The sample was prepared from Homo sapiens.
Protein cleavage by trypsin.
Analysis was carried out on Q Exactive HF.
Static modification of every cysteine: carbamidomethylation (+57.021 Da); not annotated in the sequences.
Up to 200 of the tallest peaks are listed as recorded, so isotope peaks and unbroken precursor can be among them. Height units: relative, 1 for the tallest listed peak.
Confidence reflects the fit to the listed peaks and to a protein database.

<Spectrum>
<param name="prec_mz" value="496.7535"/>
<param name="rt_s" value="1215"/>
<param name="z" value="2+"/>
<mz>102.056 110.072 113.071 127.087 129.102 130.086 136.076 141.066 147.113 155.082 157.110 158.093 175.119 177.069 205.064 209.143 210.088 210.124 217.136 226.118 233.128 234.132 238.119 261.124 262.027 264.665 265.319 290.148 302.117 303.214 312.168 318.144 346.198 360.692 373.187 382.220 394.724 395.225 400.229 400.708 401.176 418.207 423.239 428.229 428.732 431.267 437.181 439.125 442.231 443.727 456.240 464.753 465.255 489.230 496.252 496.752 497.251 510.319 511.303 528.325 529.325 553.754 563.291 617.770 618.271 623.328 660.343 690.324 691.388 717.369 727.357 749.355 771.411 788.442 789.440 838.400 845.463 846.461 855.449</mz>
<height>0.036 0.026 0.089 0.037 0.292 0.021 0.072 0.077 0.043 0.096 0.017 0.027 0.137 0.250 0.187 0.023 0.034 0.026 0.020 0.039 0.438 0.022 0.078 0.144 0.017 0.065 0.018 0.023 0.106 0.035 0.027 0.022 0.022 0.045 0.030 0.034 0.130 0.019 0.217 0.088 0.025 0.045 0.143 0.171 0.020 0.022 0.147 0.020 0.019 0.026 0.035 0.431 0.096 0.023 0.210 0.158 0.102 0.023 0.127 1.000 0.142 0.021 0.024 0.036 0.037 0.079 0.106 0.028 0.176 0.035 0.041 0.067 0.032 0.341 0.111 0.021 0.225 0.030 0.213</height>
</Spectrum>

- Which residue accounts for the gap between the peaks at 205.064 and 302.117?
  The gap is 97.053, which matches proline (P), residue mass 97.053.

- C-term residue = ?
  Lysine [K].

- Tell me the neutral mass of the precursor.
  It comes to 991.492 Da, via (m/z − 1.00728) × 2.

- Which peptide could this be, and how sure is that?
  M(+15.99)GPYPQRK
Confidence: firm, 99%

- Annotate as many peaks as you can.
  y4 at 528.325; int(PY-CO) at 233.128; precursor-CH4SO++ at 464.753; y6 at 788.442; y1-H2O at 129.102; a2 at 177.069; y7 at 845.463; b2 at 205.064; y5 at 691.388; precursor++ at 496.752; int(PY) at 261.124; y7++ at 423.239; y4 isotope at 529.325; y6++ at 394.724; y4-NH3 at 511.303; y6 isotope at 789.440; b3 at 302.117; precursor++ isotope at 497.251; precursor-CH4SO++ isotope at 465.255; int(GP) at 155.082; b3-CH4SO at 238.119; b2-CH4SO at 141.066; Imm-Y at 136.076; y4++ at 264.665; y1 at 147.113; int(PQ) at 226.118; int(GP-CO) at 127.087; y2 at 303.214; int(PQR) at 382.220; y6-NH3 at 771.411; y7 isotope at 846.461; y5++ at 346.198; int(GPY) at 318.144; int(PY-CO) isotope at 234.132; y1-NH3 at 130.086; y6++ isotope at 395.225

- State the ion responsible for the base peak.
  m/z 528.325 corresponds to y4, i.e. the last 4 residues (PQRK), charge 1+.

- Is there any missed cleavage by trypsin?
  The number of missed sites is 1: after R7.

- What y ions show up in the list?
  y1, y2, y4, y5, y6 and y7.

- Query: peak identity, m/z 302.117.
  Peak at m/z 302.117, assigned b3: the first 3 residues (MGP), charge 1+.